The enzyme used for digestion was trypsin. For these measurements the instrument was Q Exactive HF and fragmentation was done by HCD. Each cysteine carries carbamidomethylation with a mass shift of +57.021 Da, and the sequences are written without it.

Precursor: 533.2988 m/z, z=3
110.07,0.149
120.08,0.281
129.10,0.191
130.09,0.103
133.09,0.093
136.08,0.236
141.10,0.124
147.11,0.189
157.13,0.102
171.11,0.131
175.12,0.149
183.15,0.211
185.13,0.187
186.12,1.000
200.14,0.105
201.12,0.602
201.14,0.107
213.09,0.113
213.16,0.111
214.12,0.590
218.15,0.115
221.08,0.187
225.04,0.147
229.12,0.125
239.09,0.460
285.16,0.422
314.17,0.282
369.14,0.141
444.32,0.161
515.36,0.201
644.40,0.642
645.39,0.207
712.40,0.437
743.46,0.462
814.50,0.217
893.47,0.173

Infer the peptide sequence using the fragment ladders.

The precursor, m/z 533.2988 with charge state 3+, has neutral mass 1596.875 Da.

Here is the y series, read from the C-terminus and starting from water plus a proton (19.018):
y1 147.11: +128.09 = K
y2 218.15: +71.04 = A
y4 444.32: +226.17 = a gap consistent with L/I + L/I
y5 515.36: +71.04 = A
y6 644.40: +129.04 = E
y7 743.46: +99.06 = V
y8 814.50: +71.04 = A
Last y -> MH+ (whole peptide): 783.38 = a gap that this step does not resolve

b series (read from the N-terminus; start 1.007, a proton):
b2 214.12: +213.11 = a gap that could be G + R, or N + V
b3 285.16: +71.04 = A

b 285.16 plus y 814.50 differs from the neutral mass plus two protons by 499.23 = a gap that this step does not resolve

That gives [213.11 Da]A[499.23 Da]AVEA[226.17 Da]AK; these steps do not settle the rest.

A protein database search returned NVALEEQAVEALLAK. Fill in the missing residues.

NV accounts for the 213.11 gap (calc. 213.111).
LEEQ accounts for the 499.23 gap (calc. 499.228).
LL accounts for the 226.17 gap (calc. 226.168).
Peptide mass: 1596.872 Da (calculated).

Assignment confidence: almost certain
Ions assigned:
| m/z | ion |
|---|---|
| 147.11 | y1 |
| 218.15 | y2 |
| 444.32 | y4 |
| 515.36 | y5 |
| 644.40 | y6 |
| 743.46 | y7 |
| 814.50 | y8 |
| 214.12 | b2 |
| 285.16 | b3 |
| 129.10 | y1-H2O |
| 130.09 | y1-NH3 |
| 200.14 | y2-H2O |
| 201.12 | y2-NH3 |
| 186.12 | a2 |
| 157.13 | int(AL-CO) |
| 171.11 | int(VA) |
| 185.13 | int(AL) |
| 229.12 | int(VE) |
| 314.17 | int(ALE) |